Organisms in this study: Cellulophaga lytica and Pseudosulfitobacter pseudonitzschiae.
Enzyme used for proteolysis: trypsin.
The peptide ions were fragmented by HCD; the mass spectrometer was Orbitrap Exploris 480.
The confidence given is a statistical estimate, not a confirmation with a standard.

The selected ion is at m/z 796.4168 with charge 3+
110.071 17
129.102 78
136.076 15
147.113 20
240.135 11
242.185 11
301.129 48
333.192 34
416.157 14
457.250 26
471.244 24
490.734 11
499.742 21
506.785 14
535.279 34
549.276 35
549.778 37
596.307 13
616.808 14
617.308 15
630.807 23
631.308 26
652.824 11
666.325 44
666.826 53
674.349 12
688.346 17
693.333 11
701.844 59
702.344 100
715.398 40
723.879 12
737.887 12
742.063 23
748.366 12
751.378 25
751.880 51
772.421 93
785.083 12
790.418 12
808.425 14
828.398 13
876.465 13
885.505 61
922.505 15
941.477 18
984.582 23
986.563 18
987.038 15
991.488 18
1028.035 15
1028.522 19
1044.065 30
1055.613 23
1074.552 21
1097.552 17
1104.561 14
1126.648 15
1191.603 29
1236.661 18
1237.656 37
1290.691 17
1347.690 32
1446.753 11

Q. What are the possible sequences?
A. YHDKGLNIVGVSLDKNATEWK [confident, 99%]

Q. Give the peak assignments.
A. y1 = 147.113; y2 = 333.192; y6 = 748.366; y7 = 876.465; y8 = 991.488; y9 = 1104.561; y10 = 1191.603; y10 2+ = 596.307; y11 = 1290.691; y12 = 1347.690; y12 2+ = 674.349; y13 = 1446.753; y13 2+ = 723.879; y17 2+ = 922.505; y18 2+ = 986.563; y19 2+ = 1044.065; y20 3+ = 742.063; b2 = 301.129; b3 = 416.157; b7 = 828.398; b8 = 941.477; b8 2+ = 471.244; b10 = 1097.552; b19 2+ = 1028.035; y1-H2O = 129.102; prec-H2O 3+ = 790.418; H immonium = 110.071; Y immonium = 136.076